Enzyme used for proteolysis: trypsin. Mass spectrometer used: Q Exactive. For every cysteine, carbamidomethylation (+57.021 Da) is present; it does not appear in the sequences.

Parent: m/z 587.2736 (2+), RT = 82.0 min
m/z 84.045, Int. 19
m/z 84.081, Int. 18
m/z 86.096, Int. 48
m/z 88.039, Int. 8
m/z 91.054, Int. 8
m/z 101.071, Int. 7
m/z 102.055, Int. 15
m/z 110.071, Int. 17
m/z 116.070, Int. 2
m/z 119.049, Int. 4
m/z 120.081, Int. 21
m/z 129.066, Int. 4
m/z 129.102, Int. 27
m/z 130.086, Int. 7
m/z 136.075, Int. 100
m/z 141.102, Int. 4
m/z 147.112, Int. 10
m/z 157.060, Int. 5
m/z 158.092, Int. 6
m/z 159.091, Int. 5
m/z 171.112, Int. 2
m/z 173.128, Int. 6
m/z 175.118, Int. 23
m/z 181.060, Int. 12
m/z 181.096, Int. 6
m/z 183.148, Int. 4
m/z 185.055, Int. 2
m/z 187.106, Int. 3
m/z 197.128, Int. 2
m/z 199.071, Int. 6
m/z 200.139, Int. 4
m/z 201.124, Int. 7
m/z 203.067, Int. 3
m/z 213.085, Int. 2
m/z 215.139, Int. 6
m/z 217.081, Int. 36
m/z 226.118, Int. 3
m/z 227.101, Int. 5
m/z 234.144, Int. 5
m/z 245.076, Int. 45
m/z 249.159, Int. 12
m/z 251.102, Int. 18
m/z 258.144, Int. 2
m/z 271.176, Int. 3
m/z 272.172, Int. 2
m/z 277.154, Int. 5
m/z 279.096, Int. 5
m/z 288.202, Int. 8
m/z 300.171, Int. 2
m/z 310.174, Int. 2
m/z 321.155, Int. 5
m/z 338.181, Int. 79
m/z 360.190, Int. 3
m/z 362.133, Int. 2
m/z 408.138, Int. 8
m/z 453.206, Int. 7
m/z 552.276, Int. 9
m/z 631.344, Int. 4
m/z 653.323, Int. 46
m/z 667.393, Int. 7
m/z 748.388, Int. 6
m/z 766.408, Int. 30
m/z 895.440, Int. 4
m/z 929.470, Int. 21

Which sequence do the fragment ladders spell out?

For the precursor at m/z 587.2736 in charge state 2+, the neutral mass is 1172.533 Da.

The y-ion series, read from the C-terminus, with a start of 19.018 (water plus a proton):
y1 175.118: +156.100 = R
y2 338.181: +163.063 = Y
y3 453.206: +115.025 = D
y4 552.276: +99.070 = V
y5 653.323: +101.047 = T
y6 766.408: +113.085 = L/I
y7 929.470: +163.062 = Y
Delta (MH+ - last y): 244.07 = a gap that fits D + E, or M(+15.99) + P (order open)

Start at 1.007 (a proton) and follow the b series from the N-terminus:
b2 245.076: +244.069 = a gap that fits D + E, or M(+15.99) + P (order open)
b3 408.138: +163.062 = Y

Putting the steps together: [gap 244.069]YLTVDYR. This is not a full sequence. Leu and Ile weigh the same, so both are written L.

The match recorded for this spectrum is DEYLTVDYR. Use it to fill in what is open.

DE weighs 244.070, for the gap of 244.069.
The peptide's calculated mass is 1172.535 Da.

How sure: very strong, 99%
Explained peaks: Imm-E-H2O = 84.045; Imm-L/I = 86.096; a1 = 88.039; Imm-E = 102.055; Imm-Y = 136.075; y1-NH3 = 158.092; internal TV-CO = 173.128; y1 = 175.118; internal LT-H2O = 197.128; internal TV = 201.124; internal LT = 215.139; a2 = 217.081; b2 = 245.076; internal YL-CO = 249.159; internal DY-CO = 251.102; internal YL = 277.154; internal DY = 279.096; y2-NH3 = 321.155; y2 = 338.181; b3 = 408.138; y3 = 453.206; y4 = 552.276; y5 = 653.323; y6 = 766.408; y7 = 929.470